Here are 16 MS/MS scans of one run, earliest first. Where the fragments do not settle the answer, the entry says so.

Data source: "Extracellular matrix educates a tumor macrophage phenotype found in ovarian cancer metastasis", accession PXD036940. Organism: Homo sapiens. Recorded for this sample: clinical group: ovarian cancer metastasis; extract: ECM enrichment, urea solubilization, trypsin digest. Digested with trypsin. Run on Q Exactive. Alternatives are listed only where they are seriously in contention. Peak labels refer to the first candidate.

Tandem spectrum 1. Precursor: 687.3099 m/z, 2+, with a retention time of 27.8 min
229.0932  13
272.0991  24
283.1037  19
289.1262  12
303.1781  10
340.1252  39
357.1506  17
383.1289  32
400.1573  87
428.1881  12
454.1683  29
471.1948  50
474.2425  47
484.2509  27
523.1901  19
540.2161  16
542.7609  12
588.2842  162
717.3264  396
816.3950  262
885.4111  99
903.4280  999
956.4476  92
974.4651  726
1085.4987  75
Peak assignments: {"b3": 272.0991, "y3": 303.1781, "int NGNA": 357.1506, "b4-17": 383.1289, "b4": 400.1573, "b5-17": 454.1683, "b5": 471.1948, "y5": 474.2425, "b6-18": 540.2161, "y11-18^2": 542.7609, "y6": 588.2842, "y7": 717.3264, "y8": 816.3950, "y9-18": 885.4111, "y9": 903.4280, "y10-18": 956.4476, "y10": 974.4651, "y11-17": 1085.4987}
Match: [Carbamyl]-GGNQASVENGNAGR
Conf.: medium
Competing matches: n/a

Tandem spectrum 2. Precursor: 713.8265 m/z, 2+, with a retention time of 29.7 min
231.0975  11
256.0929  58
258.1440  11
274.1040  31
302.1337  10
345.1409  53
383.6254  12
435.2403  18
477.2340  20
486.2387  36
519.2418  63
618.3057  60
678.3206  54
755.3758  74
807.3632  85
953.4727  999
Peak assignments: {"b2-18": 256.0929, "y2-18": 258.1440, "b2": 274.1040, "b3": 345.1409, "y8^2": 477.2340, "y4": 519.2418, "y5": 618.3057, "int PTHVNE": 678.3206, "y6": 755.3758, "y8": 953.4727}
Match: [Carbamyl]-TEAEPTHVNEEK
Conf.: fairly high
Competing matches: n/a
Modified residues: carbamylation on the N-terminus
Cleavages seen: 6 of 11

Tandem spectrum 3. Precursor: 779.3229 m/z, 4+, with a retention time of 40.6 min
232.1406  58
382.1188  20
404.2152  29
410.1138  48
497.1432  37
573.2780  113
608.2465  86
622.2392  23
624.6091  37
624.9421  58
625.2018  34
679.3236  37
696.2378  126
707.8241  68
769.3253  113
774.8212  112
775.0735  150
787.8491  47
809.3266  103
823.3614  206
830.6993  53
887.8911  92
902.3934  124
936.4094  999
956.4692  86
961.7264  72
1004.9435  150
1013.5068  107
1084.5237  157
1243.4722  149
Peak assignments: {"y2": 232.1406, "a3": 382.1188, "b3": 410.1138, "b4": 497.1432, "y10^2": 573.2780, "b10^2": 622.2392, "y17^3": 624.6091, "y17^3 isotope": 624.9421, "b5": 625.2018, "y12^2": 679.3236, "b6": 696.2378, "y13^2": 707.8241, "y20^3": 769.3253, "precursor-18^4": 774.8212, "precursor-17^4": 775.0735, "y14^2": 787.8491, "b7": 809.3266, "y15^2": 823.3614, "y22^3": 830.6993, "y16^2": 887.8911, "y24^3": 902.3934, "y17^2": 936.4094, "b25^3": 961.7264, "y18^2": 1004.9435, "b10": 1243.4722}
Match: C[Pyro-carbamidomethyl]EHSQALHC[Carbamidomethyl]HPEAC[Carbamidomethyl]GPDATC[Carbamidomethyl]VNRPDGR
Conf.: medium
Competing matches: n/a

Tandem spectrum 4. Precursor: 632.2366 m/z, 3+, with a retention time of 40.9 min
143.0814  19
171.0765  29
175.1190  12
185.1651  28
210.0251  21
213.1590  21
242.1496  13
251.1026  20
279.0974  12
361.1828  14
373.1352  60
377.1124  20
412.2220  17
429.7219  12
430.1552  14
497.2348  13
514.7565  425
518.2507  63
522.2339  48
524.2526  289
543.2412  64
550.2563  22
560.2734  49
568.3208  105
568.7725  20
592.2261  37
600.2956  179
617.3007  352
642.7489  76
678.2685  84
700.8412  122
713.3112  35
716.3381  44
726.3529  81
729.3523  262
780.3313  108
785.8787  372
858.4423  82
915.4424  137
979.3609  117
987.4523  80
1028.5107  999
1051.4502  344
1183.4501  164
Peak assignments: {"b3": 377.1124, "y4": 522.2339, "y9^2": 592.2261, "y10^2": 642.7489, "y11^2": 678.2685, "y7": 979.3609, "y9": 1183.4501}
Match: C[Carbamidomethyl]TDYATGFC[Carbamidomethyl]C[Carbamidomethyl]HC[Carbamidomethyl]QSK
Conf.: fairly high
Competing matches: n/a
Modified residues: carbamidomethylation on C1, carbamidomethylation on C9, carbamidomethylation on C10 and carbamidomethylation on C12
Cleavages seen: 6 of 14

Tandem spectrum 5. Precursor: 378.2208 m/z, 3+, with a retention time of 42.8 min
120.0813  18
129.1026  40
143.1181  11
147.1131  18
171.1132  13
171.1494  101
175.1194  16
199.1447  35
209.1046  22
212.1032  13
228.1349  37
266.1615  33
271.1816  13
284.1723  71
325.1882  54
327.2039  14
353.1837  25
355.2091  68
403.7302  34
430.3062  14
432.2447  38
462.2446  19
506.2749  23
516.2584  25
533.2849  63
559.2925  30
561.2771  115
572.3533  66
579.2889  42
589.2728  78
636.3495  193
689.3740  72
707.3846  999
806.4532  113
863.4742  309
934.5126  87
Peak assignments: {"y1-18": 129.1026, "int VA-28": 143.1181, "y1": 147.1131, "int VA": 171.1132, "a2": 171.1494, "b2": 199.1447, "int AH": 209.1046, "int VAG": 228.1349, "y2-18": 266.1615, "y2": 284.1723, "b4": 327.2039, "int AN[Ammonia-loss]AL": 353.1837, "y3": 355.2091, "y8^2": 403.7302, "y9^2": 432.2447, "y6": 636.3495, "y7": 707.3846, "y8": 806.4532, "y9": 863.4742, "y10": 934.5126}
Match: VVAGVAN[Ammonia-loss]ALAHK
Conf.: medium
Competing matches: n/a

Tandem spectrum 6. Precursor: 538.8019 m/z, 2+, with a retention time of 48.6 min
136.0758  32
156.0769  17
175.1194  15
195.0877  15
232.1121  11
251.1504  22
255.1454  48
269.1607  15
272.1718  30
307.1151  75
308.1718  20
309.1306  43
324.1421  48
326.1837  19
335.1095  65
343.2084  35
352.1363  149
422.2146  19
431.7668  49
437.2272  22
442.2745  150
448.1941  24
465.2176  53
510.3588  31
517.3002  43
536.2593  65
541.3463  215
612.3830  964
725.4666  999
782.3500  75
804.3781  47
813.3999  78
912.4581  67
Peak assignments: {"y1": 175.1194, "int GH": 195.0877, "int HL": 251.1504, "y2-17": 255.1454, "y2": 272.1718, "int GHL": 308.1718, "a3": 324.1421, "y3-17": 326.1837, "b3-17": 335.1095, "y3": 343.2084, "b3": 352.1363, "y8^2": 431.7668, "a4": 437.2272, "y4": 442.2745, "b4-17": 448.1941, "b4": 465.2176, "b5": 536.2593, "y5": 541.3463, "y6": 612.3830, "y7": 725.4666}
Match: [Carbamyl]-NGHLAVVAPR
Conf.: fairly high
Competing matches: n/a
Modified residues: carbamylation on the N-terminus
Cleavages seen: 8 of 9

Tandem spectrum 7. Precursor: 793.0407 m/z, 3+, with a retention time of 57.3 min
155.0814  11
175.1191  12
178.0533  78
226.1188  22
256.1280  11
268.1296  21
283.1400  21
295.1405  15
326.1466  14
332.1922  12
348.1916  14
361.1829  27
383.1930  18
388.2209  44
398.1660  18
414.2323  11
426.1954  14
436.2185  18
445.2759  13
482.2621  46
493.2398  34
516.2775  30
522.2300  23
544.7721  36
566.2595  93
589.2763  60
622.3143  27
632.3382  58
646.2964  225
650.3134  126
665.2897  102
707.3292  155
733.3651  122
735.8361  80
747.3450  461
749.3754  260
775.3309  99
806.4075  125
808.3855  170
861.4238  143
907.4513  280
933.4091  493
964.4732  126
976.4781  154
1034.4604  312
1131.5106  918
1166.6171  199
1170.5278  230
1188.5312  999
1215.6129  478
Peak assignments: {"int GP": 155.0814, "y1": 175.1191, "int PQ": 226.1188, "b3": 256.1280, "int GPP[Oxidation]": 268.1296, "int GPQ": 283.1400, "y5^2": 295.1405, "y3": 361.1829, "int P[Oxidation]P[Oxidation]GV": 383.1930, "b5": 426.1954, "int P[Oxidation]P[Oxidation]GVV": 482.2621, "y11^2": 566.2595, "y5": 589.2763, "y6": 646.2964, "y14^2": 707.3292, "y15^2": 735.8361, "y7": 747.3450, "b9": 808.3855, "b10": 907.4513, "y9": 933.4091, "b11": 964.4732, "y10": 1034.4604, "y11": 1131.5106, "y12-18": 1170.5278, "y12": 1188.5312}
Match: TGPP[Oxidation]GP[Oxidation]P[Oxidation]GVVGPQGPTGETGPMGER
Conf.: medium
Competing matches: n/a

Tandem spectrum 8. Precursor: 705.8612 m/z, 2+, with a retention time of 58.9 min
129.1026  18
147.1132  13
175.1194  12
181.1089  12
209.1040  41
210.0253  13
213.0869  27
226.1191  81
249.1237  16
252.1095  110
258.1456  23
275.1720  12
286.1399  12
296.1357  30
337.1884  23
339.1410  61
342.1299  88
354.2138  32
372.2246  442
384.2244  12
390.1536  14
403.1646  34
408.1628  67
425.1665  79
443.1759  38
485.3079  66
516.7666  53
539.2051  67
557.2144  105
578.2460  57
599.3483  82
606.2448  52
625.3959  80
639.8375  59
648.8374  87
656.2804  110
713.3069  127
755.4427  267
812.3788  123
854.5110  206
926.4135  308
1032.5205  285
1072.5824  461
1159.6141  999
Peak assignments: {"y1-18": 129.1026, "y1": 147.1132, "int PQ": 226.1191, "b2": 252.1095, "y2-17": 258.1456, "y2": 275.1720, "b3": 339.1410, "y3-18": 354.2138, "y3": 372.2246, "int GVNL": 384.2244, "b4-18": 408.1628, "y4": 485.3079, "b5-18": 539.2051, "b5": 557.2144, "y5": 599.3483, "y12-18^2": 639.8375, "y12^2": 648.8374, "b6": 656.2804, "b7": 713.3069, "y7": 755.4427, "b8": 812.3788, "y8": 854.5110, "b9": 926.4135, "y10": 1072.5824, "y11": 1159.6141}
Match: [Carbamyl]-AHSSMVGVNLPQK
Conf.: fairly high
Competing matches: n/a
Modified residues: carbamylation on the N-terminus
Cleavages seen: 11 of 12

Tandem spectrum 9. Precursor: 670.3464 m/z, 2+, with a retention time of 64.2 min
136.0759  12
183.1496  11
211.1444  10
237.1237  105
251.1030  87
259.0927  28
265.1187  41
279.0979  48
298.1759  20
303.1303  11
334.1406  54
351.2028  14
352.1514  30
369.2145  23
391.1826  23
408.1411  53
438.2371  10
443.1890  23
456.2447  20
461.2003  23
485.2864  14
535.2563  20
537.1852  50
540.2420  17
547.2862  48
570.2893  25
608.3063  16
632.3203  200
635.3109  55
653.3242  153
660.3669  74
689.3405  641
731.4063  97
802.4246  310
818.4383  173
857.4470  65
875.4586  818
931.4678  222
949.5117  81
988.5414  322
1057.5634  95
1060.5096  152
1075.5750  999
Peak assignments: {"imm Y": 136.0759, "a2": 237.1237, "int YS": 251.1030, "b2": 265.1187, "b3-18": 334.1406, "b3": 352.1514, "y4": 391.1826, "y9^2": 438.2371, "y5": 547.2862, "y6": 660.3669, "y7": 731.4063, "y8": 818.4383, "y9-18": 857.4470, "y9": 875.4586, "b9": 949.5117, "y10": 988.5414, "y11-18": 1057.5634, "y11": 1075.5750}
Match: TYSLGSALRPSTS
Conf.: high
Competing matches: n/a
Modified residues: none
Cleavages seen: 8 of 12

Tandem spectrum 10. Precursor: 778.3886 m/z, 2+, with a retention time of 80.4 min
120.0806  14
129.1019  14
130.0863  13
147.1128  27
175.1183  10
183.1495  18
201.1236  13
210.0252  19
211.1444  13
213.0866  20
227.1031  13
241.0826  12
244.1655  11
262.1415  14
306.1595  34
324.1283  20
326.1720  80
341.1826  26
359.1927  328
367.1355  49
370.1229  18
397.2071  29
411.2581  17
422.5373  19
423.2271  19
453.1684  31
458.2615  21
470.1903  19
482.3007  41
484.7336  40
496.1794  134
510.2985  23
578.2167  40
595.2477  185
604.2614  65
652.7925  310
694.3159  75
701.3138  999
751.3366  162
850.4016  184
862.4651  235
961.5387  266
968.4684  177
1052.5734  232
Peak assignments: {"imm F": 120.0806, "y1-18": 129.1019, "y1-17": 130.0863, "y1": 147.1128, "int TV": 201.1236, "int PD": 213.0866, "y2": 262.1415, "int GHE": 324.1283, "y3-18": 341.1826, "y3": 359.1927, "b3": 367.1355, "y8-17^2": 423.2271, "y4": 458.2615, "b4": 496.1794, "b5": 595.2477, "b6": 694.3159, "b7": 751.3366, "b8": 850.4016, "y8": 862.4651, "y9": 961.5387}
Match: [Carbamyl]-EGHEVVGVFTVPDK
Conf.: fairly high
Competing matches: n/a
Modified residues: carbamylation on the N-terminus
Cleavages seen: 10 of 13

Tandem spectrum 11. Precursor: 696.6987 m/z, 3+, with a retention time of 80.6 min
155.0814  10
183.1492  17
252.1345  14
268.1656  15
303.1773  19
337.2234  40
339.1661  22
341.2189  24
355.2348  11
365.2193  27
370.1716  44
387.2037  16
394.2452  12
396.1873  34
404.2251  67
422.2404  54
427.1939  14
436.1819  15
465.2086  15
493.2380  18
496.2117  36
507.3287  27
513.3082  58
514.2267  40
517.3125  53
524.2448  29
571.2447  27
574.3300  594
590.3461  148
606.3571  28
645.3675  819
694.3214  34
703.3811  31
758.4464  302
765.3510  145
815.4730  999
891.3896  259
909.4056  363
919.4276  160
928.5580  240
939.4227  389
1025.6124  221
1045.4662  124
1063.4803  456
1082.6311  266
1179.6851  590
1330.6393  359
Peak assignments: {"int GP": 155.0814, "int PGP": 252.1345, "int GPL": 268.1656, "y3": 303.1773, "int PP[Oxidation]GA": 339.1661, "int LGIA": 355.2348, "int PGPL": 365.2193, "int P[Oxidation]GAQ": 370.1716, "int QGPP[Oxidation]": 396.1873, "y4": 404.2251, "int PGPLG": 422.2404, "int P[Oxidation]GAQG": 427.1939, "int PP[Oxidation]GAPG": 493.2380, "b6-18": 496.2117, "y11^2": 513.3082, "b6": 514.2267, "y5": 517.3125, "int P[Oxidation]GAQGP": 524.2448, "b7": 571.2447, "y6": 574.3300, "y13^2": 590.3461, "y7": 645.3675, "y8": 758.4464, "y9": 815.4730, "b11-18": 891.3896, "b11": 909.4056, "y10": 928.5580, "y11": 1025.6124, "b13-18": 1045.4662, "b13": 1063.4803, "y12": 1082.6311, "y13": 1179.6851, "b16": 1330.6393}
Match: GSP[Oxidation]GAQGPP[Oxidation]GAPGPLGIAGITGAR
Conf.: medium
Competing matches: n/a

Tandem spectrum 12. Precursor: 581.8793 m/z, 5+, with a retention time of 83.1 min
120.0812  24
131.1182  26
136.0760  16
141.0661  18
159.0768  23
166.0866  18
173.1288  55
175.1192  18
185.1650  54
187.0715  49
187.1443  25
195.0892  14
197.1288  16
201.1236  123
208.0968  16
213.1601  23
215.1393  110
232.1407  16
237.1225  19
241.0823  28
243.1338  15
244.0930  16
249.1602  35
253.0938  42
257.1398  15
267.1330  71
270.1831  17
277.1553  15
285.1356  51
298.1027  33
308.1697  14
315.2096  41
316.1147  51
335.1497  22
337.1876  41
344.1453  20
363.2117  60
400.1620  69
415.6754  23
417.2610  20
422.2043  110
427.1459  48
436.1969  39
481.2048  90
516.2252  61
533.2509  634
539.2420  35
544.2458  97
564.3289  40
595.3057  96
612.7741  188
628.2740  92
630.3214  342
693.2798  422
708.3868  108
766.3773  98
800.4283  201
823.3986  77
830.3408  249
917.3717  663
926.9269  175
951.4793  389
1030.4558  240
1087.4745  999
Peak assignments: {"imm F": 120.0812, "int GE-28": 159.0768, "int IS-28": 173.1288, "y1": 175.1192, "int IV-28": 185.1650, "int GE": 187.0715, "int LT-28": 187.1443, "int HG": 195.0892, "int LT-18": 197.1288, "int IS": 201.1236, "int IV": 213.1601, "int LT": 215.1393, "int EI": 243.1338, "int HD": 253.0938, "int FH-28": 257.1398, "y4^2": 267.1330, "int FH": 285.1356, "int GEE-18": 298.1027, "int HGI": 308.1697, "int GEE": 316.1147, "y2": 335.1497, "int DLN[Deamidated]": 344.1453, "int FHD": 400.1620, "y6^2": 415.6754, "y3": 436.1969, "int HDLN[Deamidated]": 481.2048, "y4-17": 516.2252, "y4": 533.2509, "b5-18": 539.2420, "y9^2": 544.2458, "y10^2": 612.7741, "y5": 693.2798, "y6": 830.3408, "y7": 917.3717, "y16^2": 926.9269, "y8": 1030.4558, "y9": 1087.4745}
Match: IQGEEIVFHDLN[Deamidated]LTAHGISHC[Carbamidomethyl]PTC[Carbamidomethyl]R
Conf.: medium
Competing matches: IQ[Deamidated]GEEIVFHDLNLTAHGISHC[Carbamidomethyl]PTC[Carbamidomethyl]R [very low]

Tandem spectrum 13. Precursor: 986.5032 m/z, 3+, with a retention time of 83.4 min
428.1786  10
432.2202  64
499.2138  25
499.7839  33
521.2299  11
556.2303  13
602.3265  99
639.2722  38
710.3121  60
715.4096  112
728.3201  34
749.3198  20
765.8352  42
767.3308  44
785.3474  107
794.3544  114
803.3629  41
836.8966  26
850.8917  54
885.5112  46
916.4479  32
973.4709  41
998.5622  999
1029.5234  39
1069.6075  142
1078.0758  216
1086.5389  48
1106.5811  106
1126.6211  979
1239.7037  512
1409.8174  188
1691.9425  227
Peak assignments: {"b5": 428.1786, "y4": 432.2202, "b6": 499.2138, "y10^2": 499.7839, "b7": 556.2303, "y6": 602.3265, "b8-18": 639.2722, "b9-18": 710.3121, "y7": 715.4096, "b9": 728.3201, "b10-18": 767.3308, "b10": 785.3474, "y9": 885.5112, "y10": 998.5622, "y11": 1069.6075, "y23-18^2": 1078.0758, "y24-18^2": 1106.5811, "y12": 1126.6211, "y13": 1239.7037, "y15": 1409.8174, "y18": 1691.9425}
Match: GPSGEAGTAGPP[Oxidation]GTP[Oxidation]GPQGLLGAP[Oxidation]GILGLP[Oxidation]GSR
Conf.: very low
Competing matches: n/a

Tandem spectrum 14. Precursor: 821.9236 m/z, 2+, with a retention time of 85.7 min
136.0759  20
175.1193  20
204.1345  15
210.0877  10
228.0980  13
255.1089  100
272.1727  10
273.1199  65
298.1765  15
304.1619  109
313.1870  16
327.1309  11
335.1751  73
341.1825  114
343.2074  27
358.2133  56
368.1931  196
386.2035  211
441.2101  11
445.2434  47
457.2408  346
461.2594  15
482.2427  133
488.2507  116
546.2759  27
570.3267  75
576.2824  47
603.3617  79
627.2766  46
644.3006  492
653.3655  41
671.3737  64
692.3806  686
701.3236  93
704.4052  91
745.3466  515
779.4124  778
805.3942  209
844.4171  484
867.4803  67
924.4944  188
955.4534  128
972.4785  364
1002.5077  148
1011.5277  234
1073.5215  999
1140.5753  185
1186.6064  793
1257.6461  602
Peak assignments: {"y1": 175.1193, "b3-18": 255.1089, "b3": 273.1199, "int VTP": 298.1765, "y2": 304.1619, "b4-18": 368.1931, "b4": 386.2035, "b5": 457.2408, "b6": 570.3267, "y5-17": 627.2766, "y5": 644.3006, "b7-18": 653.3655, "b7": 671.3737, "y6": 745.3466, "y7": 844.4171, "y8-17": 955.4534, "y8": 972.4785, "y9": 1073.5215, "y10": 1186.6064, "y11": 1257.6461}
Match: [Carbamyl]-GATLALTQVTPQDER
Conf.: medium
Competing matches: n/a

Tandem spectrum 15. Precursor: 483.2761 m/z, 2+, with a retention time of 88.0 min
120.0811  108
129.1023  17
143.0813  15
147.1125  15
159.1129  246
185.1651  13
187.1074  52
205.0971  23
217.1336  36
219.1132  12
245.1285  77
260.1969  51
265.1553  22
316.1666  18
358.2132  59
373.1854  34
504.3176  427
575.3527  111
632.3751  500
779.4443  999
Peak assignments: {"imm F": 120.0811, "y1-18": 129.1023, "y1": 147.1125, "a2": 159.1129, "b2": 187.1074, "int FG": 205.0971, "int PF-28": 217.1336, "int PF": 245.1285, "y2": 260.1969, "b3-18": 316.1666, "int PFL": 358.2132, "b4-18": 373.1854, "y4": 504.3176, "y5": 575.3527, "y6": 632.3751, "y7": 779.4443}
Match: SVFGAPFLK
Conf.: high
Competing matches: n/a
Modified residues: none
Cleavages seen: 6 of 8

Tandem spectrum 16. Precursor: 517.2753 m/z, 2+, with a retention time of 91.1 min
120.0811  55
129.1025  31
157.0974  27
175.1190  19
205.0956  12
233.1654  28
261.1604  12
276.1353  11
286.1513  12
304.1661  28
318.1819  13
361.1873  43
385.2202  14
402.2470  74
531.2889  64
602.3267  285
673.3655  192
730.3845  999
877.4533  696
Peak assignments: {"imm F": 120.0811, "a1": 129.1025, "b1": 157.0974, "y1": 175.1190, "int FG": 205.0956, "int FGA": 276.1353, "b2": 304.1661, "b3": 361.1873, "y3-17": 385.2202, "y3": 402.2470, "y4": 531.2889, "y5": 602.3267, "y6": 673.3655, "y7": 730.3845, "y8": 877.4533}
Match: [Carbamyl]-LFGAAEVQR
Conf.: fairly high
Competing matches: n/a
Modified residues: carbamylation on the N-terminus
Cleavages seen: 7 of 8